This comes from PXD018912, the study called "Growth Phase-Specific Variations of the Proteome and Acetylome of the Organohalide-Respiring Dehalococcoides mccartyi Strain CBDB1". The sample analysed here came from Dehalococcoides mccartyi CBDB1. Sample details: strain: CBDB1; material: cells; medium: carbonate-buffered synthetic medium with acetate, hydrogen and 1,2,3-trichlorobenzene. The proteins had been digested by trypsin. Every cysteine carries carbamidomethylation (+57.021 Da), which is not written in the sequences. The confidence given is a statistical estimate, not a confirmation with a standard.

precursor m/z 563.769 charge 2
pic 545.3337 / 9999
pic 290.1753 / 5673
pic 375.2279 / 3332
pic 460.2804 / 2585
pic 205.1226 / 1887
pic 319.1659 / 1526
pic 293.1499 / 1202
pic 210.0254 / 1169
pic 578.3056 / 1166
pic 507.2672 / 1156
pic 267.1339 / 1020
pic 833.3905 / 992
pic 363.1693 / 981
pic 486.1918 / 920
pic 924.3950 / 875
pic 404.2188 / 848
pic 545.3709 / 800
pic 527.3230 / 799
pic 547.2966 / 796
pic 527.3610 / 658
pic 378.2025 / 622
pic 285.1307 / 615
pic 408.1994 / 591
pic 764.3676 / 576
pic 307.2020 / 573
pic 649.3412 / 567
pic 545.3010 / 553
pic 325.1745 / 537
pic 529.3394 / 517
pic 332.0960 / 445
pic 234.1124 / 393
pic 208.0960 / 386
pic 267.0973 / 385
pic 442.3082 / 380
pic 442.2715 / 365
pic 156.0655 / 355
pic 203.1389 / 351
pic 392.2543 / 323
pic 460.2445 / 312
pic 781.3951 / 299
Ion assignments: y2 = 203.1389 | y3 = 363.1693 | b3 = 408.1994 | b4 = 507.2672 | b5 = 578.3056 | b6 = 649.3412 | b6^2 = 325.1745 | b7 = 764.3676 | b8 = 924.3950
Suggested sequence: (carb)-HNLVAADCLA 0.35
Observed mass: 1125.523 Da